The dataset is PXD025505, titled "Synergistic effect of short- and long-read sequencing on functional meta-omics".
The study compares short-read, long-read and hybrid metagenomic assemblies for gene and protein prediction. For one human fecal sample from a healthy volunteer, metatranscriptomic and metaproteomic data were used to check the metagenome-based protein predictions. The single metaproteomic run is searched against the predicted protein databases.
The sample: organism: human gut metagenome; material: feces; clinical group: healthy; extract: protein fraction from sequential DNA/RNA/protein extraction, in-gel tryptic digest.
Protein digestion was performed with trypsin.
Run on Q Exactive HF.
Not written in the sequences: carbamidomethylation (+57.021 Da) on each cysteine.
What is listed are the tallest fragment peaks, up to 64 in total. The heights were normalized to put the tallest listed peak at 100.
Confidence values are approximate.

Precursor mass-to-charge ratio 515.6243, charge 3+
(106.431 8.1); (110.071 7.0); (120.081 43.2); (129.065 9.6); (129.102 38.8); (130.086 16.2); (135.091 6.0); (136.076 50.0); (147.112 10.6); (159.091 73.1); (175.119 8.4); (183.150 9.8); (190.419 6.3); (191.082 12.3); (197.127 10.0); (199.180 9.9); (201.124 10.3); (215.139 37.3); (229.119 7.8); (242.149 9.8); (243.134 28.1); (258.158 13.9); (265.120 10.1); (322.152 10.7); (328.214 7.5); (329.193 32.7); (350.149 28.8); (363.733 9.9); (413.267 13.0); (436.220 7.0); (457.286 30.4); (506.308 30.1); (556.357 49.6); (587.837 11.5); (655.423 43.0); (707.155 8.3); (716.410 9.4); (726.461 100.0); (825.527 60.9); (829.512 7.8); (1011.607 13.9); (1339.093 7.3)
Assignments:
129.065,b2
136.076,immonium Y
159.091,immonium W
175.119,y1
215.139,int LE-CO
242.149,b3
243.134,int LE
322.152,int YW-CO
328.214,y6++
329.193,y3
350.149,int YW
363.733,y7++
413.267,y8++
457.286,y4
506.308,y9++
556.357,y5
587.837,y10++
655.423,y6
726.461,y7
825.527,y8
1011.607,y9
Suggested sequence: GALEYWVAVVKPGR, 0.99
PTMs: none
Monoisotopic mass: 1543.8511 Da
Precursor mass error: -0.0 ppm
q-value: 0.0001
Observed mass: 1543.851 Da